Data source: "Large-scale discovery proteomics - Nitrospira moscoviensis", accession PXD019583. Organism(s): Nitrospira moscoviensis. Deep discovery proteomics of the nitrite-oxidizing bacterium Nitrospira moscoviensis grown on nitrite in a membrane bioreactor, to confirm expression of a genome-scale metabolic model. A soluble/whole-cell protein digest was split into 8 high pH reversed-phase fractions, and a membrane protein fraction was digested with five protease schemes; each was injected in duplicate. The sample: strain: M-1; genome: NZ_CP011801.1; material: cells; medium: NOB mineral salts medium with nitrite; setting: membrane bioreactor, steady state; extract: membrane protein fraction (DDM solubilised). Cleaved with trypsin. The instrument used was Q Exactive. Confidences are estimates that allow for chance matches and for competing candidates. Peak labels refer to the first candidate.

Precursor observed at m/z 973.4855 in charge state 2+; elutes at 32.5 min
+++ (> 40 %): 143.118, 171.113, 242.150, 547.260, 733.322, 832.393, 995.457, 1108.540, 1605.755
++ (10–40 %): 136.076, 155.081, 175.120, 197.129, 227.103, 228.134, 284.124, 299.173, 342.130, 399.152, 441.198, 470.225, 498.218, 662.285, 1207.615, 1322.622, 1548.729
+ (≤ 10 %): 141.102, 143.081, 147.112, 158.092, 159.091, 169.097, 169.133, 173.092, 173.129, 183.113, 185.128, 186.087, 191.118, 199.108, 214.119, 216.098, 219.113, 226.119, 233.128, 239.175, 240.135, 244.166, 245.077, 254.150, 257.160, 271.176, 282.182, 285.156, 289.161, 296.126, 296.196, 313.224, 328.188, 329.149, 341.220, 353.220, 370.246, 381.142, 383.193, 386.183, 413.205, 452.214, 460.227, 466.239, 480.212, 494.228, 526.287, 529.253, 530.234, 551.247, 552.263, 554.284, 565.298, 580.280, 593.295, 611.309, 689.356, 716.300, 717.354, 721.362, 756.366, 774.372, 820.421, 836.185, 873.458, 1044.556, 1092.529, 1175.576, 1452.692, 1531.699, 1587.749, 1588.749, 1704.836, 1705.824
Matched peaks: 136.08: imm Y | 143.12: a2 | 155.08: int. GP | 158.09: y1-NH3 | 171.11: b2 | 175.12: y1 | 185.13: int. LA | 199.11: int. PE-CO | 227.10: int. PE | 228.13: int. AVG | 242.15: b3 | 245.08: int. ED | 254.15: int. VGP | 284.12: int. GPE | 289.16: y2 | 313.22: a4 | 328.19: int. DVL | 341.22: b4 | 342.13: int. PED | 383.19: int. VGPE | 386.18: y3-NH3 | 399.15: int. GPED | 441.20: int. PEDV | 460.23: y4 | 529.25: y5-H2O | 530.23: y5-NH3 | 547.26: y5 | 554.28: int. PEDVL | 662.29: y6 | 716.30: y7-NH3 | 733.32: y7 | 820.42: b9-H2O | 832.39: y8 | 995.46: y9 | 1108.54: y10 | 1207.62: y11 | 1322.62: y12 | 1531.70: y14-NH3 | 1548.73: y14 | 1587.75: y15-H2O | 1588.75: y15-H2O iso1 | 1605.76: y15 | 1704.84: y16
Top candidate: GLAVGPEDVLYVADSGNNR (prob. 99%)
Modifications: none
Chemical formula: C83H132N24O30
Theoretical neutral mass: 1944.9541 Da
Source protein: Putative NHL repeat protein (NITMOv2_1342, A0A0K2G9Z7)
Residues: 222-240
Neutral mass: 1944.956 Da
Order taken from the database: G1-L2, P6-E7, G16-N17